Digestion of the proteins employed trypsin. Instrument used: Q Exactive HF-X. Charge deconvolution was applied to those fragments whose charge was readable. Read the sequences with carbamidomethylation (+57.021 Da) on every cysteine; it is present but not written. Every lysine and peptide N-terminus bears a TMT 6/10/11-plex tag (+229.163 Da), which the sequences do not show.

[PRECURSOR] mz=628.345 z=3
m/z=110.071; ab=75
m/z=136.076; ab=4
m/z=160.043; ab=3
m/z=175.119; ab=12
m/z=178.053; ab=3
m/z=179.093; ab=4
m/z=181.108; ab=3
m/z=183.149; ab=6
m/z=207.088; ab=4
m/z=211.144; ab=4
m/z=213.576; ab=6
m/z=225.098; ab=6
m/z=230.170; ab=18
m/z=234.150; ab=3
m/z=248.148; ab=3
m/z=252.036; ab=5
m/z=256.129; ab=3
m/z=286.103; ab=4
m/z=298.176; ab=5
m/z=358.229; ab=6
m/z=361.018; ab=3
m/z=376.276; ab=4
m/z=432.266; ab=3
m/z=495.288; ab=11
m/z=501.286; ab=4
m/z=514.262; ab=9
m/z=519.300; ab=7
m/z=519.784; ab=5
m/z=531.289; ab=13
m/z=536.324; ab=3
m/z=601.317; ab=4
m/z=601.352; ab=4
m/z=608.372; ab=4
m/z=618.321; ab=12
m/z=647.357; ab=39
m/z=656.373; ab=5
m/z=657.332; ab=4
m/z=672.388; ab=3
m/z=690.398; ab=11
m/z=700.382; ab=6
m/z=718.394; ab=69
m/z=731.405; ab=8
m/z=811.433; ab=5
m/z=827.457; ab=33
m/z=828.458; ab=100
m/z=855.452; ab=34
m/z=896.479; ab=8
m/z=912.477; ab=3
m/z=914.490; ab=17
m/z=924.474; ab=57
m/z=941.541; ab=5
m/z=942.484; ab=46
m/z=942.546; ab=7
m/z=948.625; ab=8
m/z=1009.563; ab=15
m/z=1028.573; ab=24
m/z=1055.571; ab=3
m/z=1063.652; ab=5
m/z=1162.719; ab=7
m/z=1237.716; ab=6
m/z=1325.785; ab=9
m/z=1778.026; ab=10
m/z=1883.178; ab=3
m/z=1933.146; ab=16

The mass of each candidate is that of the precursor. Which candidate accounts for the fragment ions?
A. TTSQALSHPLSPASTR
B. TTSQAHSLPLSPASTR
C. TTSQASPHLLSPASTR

Choice B (TTSQAHSLPLSPASTR).

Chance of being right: 99%
Marked peaks: immonium H (110.07); y1 (175.12); internal-LP-CO (183.15); internal-HS-H2O (207.09); internal-LP (211.14); internal-HS (225.10); cleaved tag (230.17); internal-SPA (256.13); internal-SLP (298.18); b2 (432.27); b3-H2O (501.29); y5-NH3 (514.26); b3 (519.30); y5 (531.29); y6 (618.32); b4 (647.36); a5 (690.40); b5-H2O (700.38); b5 (718.39); y7 (731.41); y8-NH3 (811.43); a6 (827.46); y8 (828.46); b6 (855.45); a7 (914.49); b7-H2O (924.47); y9 (941.54); b7 (942.48); y10 (1028.57); b8 (1055.57)